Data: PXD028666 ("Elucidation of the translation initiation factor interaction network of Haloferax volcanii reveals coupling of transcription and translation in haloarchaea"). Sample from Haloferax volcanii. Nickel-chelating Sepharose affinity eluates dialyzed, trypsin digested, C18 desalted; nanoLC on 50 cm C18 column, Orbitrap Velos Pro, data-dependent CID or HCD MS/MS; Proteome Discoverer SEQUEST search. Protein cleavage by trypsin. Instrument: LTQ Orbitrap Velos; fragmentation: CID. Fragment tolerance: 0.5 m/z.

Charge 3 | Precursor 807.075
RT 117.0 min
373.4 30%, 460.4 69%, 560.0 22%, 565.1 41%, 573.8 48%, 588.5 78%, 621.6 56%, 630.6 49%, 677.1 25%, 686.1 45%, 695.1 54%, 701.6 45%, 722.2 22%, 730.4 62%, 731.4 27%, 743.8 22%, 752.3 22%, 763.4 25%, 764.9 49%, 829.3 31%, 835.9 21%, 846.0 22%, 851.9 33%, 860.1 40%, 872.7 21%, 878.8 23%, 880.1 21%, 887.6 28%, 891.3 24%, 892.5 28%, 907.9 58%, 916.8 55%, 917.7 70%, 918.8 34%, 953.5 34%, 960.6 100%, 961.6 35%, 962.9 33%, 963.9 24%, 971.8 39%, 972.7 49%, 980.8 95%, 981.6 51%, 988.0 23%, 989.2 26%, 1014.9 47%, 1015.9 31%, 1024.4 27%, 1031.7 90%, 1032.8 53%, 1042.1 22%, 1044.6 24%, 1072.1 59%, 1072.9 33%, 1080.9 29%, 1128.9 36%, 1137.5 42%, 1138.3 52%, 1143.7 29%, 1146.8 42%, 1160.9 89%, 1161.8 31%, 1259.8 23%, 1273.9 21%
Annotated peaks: {"373.4": "y3+", "460.4": "y4+", "588.5": "y5+", "701.6": "y6+", "917.7": "y8+", "1031.7": "y9+", "1160.9": "y10+", "1273.9": "y11+", "1146.8": "b10+", "573.8": "b10++", "1259.8": "b11+", "630.6": "b11++", "695.1": "b12++", "752.3": "b13++", "860.1": "b15++", "980.8": "b17++", "1024.4": "b18++", "1080.9": "b19++", "1137.5": "b20++", "1143.7": "y10-NH3+", "730.4": "b7+ or y12++", "916.8": "y16++ or b16++", "918.8": "y8+ 13C", "1032.8": "y9+ 13C", "1161.8": "y10+ 13C"}
Putative peptide: TNERSAATEWLENDTIQSLLK [0.99]
Elemental formula: C103H167N29O38 | Theoretical neutral mass: 2418.2027 Da | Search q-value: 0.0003 | Order taken from the database: T1-W10, D14-T15